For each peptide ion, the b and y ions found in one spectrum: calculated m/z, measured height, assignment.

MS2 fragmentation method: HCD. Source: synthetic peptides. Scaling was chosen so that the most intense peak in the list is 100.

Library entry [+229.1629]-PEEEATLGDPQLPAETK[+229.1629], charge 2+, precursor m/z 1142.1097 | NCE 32
376.276 : 17 (y1+)
456.266 : 11 (b2+)
477.323 : 22 (y2+)
585.308 : 14 (b3+)
606.366 : 11 (y3+)
677.403 : 2 (y4+)
714.351 : 20 (b4+)
774.456 : 86 (y5+)
785.388 : 18 (b5+)
886.436 : 21 (b6+)
999.520 : 19 (b7+)
1015.599 : 2 (y7+)
1056.541 : 8 (b8+)
1112.651 : 100 (y8+)
1171.568 : 99 (b9+)
1227.678 : 3 (y9+)
1284.700 : 10 (y10+)
1396.679 : 7 (b11+)
1498.831 : 1 (y12+)
1509.763 : 10 (b12+)
1569.869 : 1 (y13+)

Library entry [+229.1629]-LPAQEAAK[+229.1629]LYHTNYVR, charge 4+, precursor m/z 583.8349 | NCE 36
175.119 : 64 (y1+)
274.187 : 6 (y2+)
343.254 : 100 (b1+)
395.204 : 17 (y6++)
437.251 : 10 (y3+)
440.307 : 5 (b2+)
511.344 : 94 (b3+)
522.298 : 11 (y11+++)
634.392 : 59 (b8++)
639.403 : 43 (b4+)
652.341 : 76 (y5+)
664.028 : 9 (y15+++)
690.934 : 48 (b9++)
711.906 : 24 (y9++)
720.074 : 6 (b15+++)
747.425 : 47 (y10++)
768.445 : 25 (b5+)
772.466 : 32 (b10++)
782.943 : 55 (y11++)
789.400 : 72 (y6+)
839.482 : 15 (b6+)
847.465 : 36 (y12++)
911.494 : 10 (y13++)
952.464 : 28 (y7+)
995.539 : 6 (y15++)
1065.548 : 13 (y8+)

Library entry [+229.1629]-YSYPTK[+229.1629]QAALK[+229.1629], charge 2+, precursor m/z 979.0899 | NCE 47
376.276 : 45 (y1+)
393.234 : 92 (b1+)
480.266 : 100 (b2+)
489.360 : 17 (y2+)
560.397 : 14 (y3+)
631.434 : 10 (y4+)
643.329 : 33 (b3+)
699.395 : 3 (b8++)
740.382 : 3 (b4+)
759.493 : 6 (y5+)
841.429 : 4 (b5+)
1326.746 : 2 (b7+)

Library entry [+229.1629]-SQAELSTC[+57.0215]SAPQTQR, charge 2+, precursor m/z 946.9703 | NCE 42
175.119 : 57 (y1+)
303.178 : 13 (y2+)
317.202 : 64 (b1+)
404.225 : 10 (y3+)
445.261 : 68 (b2+)
516.298 : 45 (b3+)
532.284 : 3 (y4+)
629.337 : 43 (y5+)
645.341 : 100 (b4+)
700.374 : 14 (y6+)
758.425 : 39 (b5+)
787.406 : 12 (y7+)
845.457 : 20 (b6+)
946.504 : 8 (b7+)
1048.484 : 8 (y9+)
1106.535 : 8 (b8+)
1135.516 : 16 (y10+)
1193.567 : 10 (b9+)
1248.600 : 16 (y11+)
1264.604 : 6 (b10+)
1377.643 : 7 (y12+)
1448.680 : 8 (y13+)
1576.738 : 2 (y14+)
1718.822 : 2 (b14+)

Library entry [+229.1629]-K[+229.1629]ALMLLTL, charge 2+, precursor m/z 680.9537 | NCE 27
233.150 : 11 (y2+)
346.234 : 2 (y3+)
451.799 : 14 (b4++)
459.318 : 1 (y4+)
508.341 : 48 (b5++)
564.883 : 100 (b6++)
587.428 : 1 (b1+)
615.406 : 81 (b7++)
658.465 : 2 (b2+)
771.549 : 3 (b3+)
902.590 : 3 (b4+)
1015.674 : 6 (b5+)
1128.758 : 5 (b6+)

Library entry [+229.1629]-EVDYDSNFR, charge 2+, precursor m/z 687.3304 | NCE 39
175.119 : 46 (y1+)
322.187 : 11 (y2+)
359.213 : 47 (b1+)
436.230 : 5 (y3+)
458.281 : 18 (b2+)
523.262 : 100 (y4+)
573.308 : 75 (b3+)
638.289 : 5 (y5+)
736.371 : 13 (b4+)
801.353 : 41 (y6+)
851.398 : 48 (b5+)
916.380 : 7 (y7+)
938.430 : 9 (b6+)
1015.448 : 12 (y8+)
1052.473 : 9 (b7+)

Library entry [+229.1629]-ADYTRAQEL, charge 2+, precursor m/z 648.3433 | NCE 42
132.102 : 19 (y1+)
261.145 : 2 (y2+)
301.207 : 22 (b1+)
416.234 : 100 (b2+)
418.727 : 25 (b5++)
454.245 : 4 (b6++)
518.275 : 9 (b7++)
579.298 : 55 (b3+)
582.796 : 11 (b8++)
616.341 : 8 (y5+)
680.345 : 29 (b4+)
717.389 : 7 (y6+)
880.452 : 55 (y7+)
907.484 : 5 (b6+)
995.479 : 12 (y8+)

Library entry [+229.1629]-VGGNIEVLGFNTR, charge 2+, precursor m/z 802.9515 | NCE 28
175.119 : 28 (y1+)
276.167 : 9 (y2+)
329.239 : 100 (b1+)
386.260 : 20 (b2+)
390.210 : 10 (y3+)
443.282 : 12 (b3+)
537.278 : 4 (y4+)
557.324 : 25 (b4+)
594.299 : 26 (y5+)
670.409 : 24 (b5+)
707.383 : 22 (y6+)
799.451 : 72 (b6+)
806.452 : 48 (y7+)
898.520 : 49 (b7+)
935.495 : 22 (y8+)
1011.604 : 35 (b8+)
1068.625 : 17 (b9+)
1162.621 : 8 (y10+)
1219.643 : 12 (y11+)
1276.664 : 84 (y12+)
1329.736 : 9 (b11+)
1430.784 : 12 (b12+)

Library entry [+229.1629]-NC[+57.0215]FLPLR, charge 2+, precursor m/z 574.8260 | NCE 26
175.119 : 100 (y1+)
288.203 : 2 (y2+)
344.213 : 15 (b1+)
385.256 : 17 (y3+)
498.340 : 5 (y4+)
504.244 : 9 (b2+)
645.408 : 5 (y5+)
651.312 : 15 (b3+)
764.396 : 49 (b4+)
805.439 : 5 (y6+)
861.449 : 3 (b5+)
974.533 : 25 (b6+)

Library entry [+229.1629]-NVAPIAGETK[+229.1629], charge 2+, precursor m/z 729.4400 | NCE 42
344.213 : 100 (b1+)
376.276 : 45 (y1+)
443.282 : 68 (b2+)
477.323 : 27 (y2+)
514.319 : 58 (b3+)
606.366 : 6 (y3+)
611.371 : 6 (b4+)
663.387 : 21 (y4+)
724.456 : 8 (b5+)
734.425 : 23 (y5+)
795.493 : 3 (b6+)
847.509 : 4 (y6+)
852.514 : 2 (b7+)
944.561 : 29 (y7+)
981.557 : 3 (b8+)
1015.599 : 9 (y8+)
1114.667 : 2 (y9+)